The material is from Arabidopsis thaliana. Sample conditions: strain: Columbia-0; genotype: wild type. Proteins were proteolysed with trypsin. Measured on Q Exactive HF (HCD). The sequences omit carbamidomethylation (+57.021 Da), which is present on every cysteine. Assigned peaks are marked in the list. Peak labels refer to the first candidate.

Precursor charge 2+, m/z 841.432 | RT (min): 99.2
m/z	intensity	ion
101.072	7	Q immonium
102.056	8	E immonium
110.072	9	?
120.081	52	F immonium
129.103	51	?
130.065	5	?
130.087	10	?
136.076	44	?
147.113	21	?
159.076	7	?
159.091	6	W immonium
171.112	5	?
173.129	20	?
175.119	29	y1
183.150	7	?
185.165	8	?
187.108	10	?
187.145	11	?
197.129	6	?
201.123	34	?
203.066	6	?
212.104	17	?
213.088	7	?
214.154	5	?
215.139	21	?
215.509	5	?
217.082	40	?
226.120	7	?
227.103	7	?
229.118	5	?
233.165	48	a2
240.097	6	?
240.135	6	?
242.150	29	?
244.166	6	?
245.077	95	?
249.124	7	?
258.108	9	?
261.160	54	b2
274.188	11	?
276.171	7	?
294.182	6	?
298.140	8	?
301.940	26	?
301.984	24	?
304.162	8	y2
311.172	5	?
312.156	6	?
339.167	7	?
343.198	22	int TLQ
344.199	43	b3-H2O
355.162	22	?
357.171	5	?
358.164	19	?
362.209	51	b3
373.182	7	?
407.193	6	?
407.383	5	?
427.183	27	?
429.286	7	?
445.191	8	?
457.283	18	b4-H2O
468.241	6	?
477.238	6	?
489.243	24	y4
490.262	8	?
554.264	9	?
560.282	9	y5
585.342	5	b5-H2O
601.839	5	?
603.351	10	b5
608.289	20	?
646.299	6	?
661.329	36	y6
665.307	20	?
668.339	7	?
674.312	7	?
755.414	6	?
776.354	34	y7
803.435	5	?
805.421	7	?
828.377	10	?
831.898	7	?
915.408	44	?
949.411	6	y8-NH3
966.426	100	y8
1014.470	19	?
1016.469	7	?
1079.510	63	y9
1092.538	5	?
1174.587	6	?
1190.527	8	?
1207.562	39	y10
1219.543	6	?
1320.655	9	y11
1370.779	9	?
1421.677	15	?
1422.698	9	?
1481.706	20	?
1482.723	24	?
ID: IFTLQIW[+3.9949]DTAGQER (55%) / LFTLQIW[+3.9949]DTAGQER (35%)
These differ only by I and L, which have the same mass.
Measured neutral mass: 1680.849 Da